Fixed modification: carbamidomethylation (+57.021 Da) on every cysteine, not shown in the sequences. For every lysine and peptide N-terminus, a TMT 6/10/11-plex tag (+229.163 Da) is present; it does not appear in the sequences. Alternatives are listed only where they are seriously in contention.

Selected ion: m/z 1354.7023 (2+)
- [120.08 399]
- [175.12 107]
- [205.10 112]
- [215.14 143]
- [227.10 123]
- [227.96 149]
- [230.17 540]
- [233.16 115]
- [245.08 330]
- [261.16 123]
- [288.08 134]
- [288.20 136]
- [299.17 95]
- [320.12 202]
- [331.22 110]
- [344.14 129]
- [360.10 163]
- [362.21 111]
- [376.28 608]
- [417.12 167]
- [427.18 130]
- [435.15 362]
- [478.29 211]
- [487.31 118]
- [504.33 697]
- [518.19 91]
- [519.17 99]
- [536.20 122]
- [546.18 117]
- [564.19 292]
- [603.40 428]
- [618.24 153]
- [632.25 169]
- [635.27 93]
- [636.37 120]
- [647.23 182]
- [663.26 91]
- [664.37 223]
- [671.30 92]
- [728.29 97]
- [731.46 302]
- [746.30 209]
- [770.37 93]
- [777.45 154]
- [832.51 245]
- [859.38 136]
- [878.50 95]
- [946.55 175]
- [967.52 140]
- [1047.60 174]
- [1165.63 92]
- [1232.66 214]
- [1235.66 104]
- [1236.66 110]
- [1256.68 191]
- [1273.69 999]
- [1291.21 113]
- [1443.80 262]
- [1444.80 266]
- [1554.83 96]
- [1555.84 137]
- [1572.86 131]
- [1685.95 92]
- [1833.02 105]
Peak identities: {"y1": 175.12, "y2": 288.20, "b1": 331.22, "b2": 478.29, "b3": 664.37, "b4": 777.45, "b5": 878.50, "b9": 1235.66, "a3": 636.37, "imm(F)": 120.08, "intact tag": 230.17, "b9+i": 1236.66}
Possible identities:
1. TFWLTTNAAIPM(+15.99)M(+15.99)PVENIEIR (90%)
Mods: oxidation on M12 and oxidation on M13
Molecular formula: C119[13C]4H195N28[15N]O35S2
Monoisotopic mass: 2707.3916 Da
Precursor error: -0.6 ppm
Matched intensity: 18%
Measured neutral mass: 2707.390 Da
Order not shown by the fragments: T6-A9, I10-E19

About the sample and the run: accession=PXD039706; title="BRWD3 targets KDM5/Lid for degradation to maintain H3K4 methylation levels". The sample was sourced from Drosophila melanogaster. Sample conditions: material: embryos; time: 18-24 h after egg laying; extract: anti-HA immunoprecipitation; mixed conditions: BRWD3-HA IP and Oregon-R control IP, 3 replicates each. enzyme=trypsin. Spectra were recorded on Orbitrap Fusion using HCD fragmentation.